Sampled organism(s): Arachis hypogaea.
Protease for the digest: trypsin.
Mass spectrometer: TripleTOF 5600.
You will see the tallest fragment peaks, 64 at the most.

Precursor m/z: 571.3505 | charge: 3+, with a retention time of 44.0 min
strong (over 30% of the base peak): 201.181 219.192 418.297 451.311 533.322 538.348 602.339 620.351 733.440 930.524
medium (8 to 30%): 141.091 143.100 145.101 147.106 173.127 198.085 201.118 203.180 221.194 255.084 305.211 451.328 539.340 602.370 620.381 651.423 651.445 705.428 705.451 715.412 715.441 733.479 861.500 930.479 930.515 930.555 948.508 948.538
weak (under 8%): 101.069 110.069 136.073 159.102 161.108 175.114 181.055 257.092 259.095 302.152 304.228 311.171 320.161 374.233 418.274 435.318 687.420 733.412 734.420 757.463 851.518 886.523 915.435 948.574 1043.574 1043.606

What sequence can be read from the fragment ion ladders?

The neutral mass calculated from the precursor m/z 571.3505 and charge 3+ is 1711.030 Da.

In the y series, reading runs from the C-terminus and begins at water plus a proton (19.018):
y1 451.311: +432.293 = K(+304.21)
y2 538.348: +87.037 = S
y3 651.445: +113.097 = L/I
Gap between the last y ion and the whole peptide (MH+): 1060.59 = residues left unassigned

The b series is read from the N-terminus and starts from a proton (1.007):
b1 418.297: +417.290 = L/I with the terminal +304.21
b2 533.322: +115.025 = D
b3 620.351: +87.029 = S
b4 733.440: +113.089 = L/I
b5 861.500: +128.060 = Q
b6 948.538: +87.038 = S

Across the two ladders, b 948.538 to the complement of y 651.445: 113.06 = L/I

Matched peptide: (itraq8)-LDSLQSLLSK(itraq8). Calculated mass: 1711.034 Da. Telling L from I takes more than these masses.

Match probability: 0.99
Ions assigned:
305.211: whole tag
418.297: b1
451.311: y1
533.322: b2
538.348: y2
602.339: b3-H2O
620.351: b3
651.445: y3
715.441: b4-H2O
733.440: b4
861.500: b5
930.524: b6-H2O
948.538: b6
1043.606: b7-H2O